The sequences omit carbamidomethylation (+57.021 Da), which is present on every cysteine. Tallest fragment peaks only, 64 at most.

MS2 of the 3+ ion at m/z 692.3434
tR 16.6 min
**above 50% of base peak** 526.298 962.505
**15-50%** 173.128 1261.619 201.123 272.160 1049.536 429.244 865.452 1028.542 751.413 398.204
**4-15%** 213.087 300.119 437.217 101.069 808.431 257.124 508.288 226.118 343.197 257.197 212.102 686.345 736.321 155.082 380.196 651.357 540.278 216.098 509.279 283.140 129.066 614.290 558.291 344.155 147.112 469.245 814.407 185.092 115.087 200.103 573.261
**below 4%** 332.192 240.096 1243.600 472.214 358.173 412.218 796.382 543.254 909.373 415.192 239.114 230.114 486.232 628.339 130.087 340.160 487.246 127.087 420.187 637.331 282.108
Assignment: SLAASGAQQPDSPGGPQPPGQK (99%)
Calculated monoisotopic mass: 2074.0079 Da
Explained intensity: 82%
Bond coverage: 16 of 21
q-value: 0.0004
Source protein: Intracellular hyaluronan-binding protein 4 (Habp4, Q9JKS5)
Residues: 97-118
Protein's organism: Mus musculus
Observed mass: 2074.008 Da
Residues whose order the peaks leave open: S1-L2, S5-G6, P10-D11, P16-Q17, G20-Q21
Peaks accounted for: 147.11 = y1, 332.19 = y3, 429.24 = y4, 526.30 = y5, 751.41 = y7, 808.43 = y8, 865.45 = y9, 962.51 = y10, 1049.54 = y11, 1261.62 = y13, 201.12 = b2, 272.16 = b3, 343.20 = b4, 487.25 = b6, 558.29 = b7, 686.35 = b8, 814.41 = b9, 130.09 = y1-17, 509.28 = y5-17, 637.33 = y6-17, 1243.60 = y13-18, 412.22 = b5-18, 469.25 = b6-18, 540.28 = b7-18, 173.13 = a2, 127.09 = internal PG-28, 129.07 = internal GA, 155.08 = internal PG, 185.09 = internal SP, 200.10 = internal AQ, 212.10 = internal PGG, 213.09 = internal PD, 216.10 = internal ASG, 226.12 = internal QP, 230.11 = internal AAS, 257.12 = internal QQ, 282.11 = internal PDS-18, 283.14 = internal GPQ, 300.12 = internal PDS, 340.16 = internal GGPQ, 344.16 = internal SGAQ, 437.22 = internal PGGPQ

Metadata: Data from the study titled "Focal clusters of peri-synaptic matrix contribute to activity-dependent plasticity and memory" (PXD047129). The sample is from Mus musculus. Proteins were digested with trypsin. The experiment used Q Exactive HF as its mass spectrometer.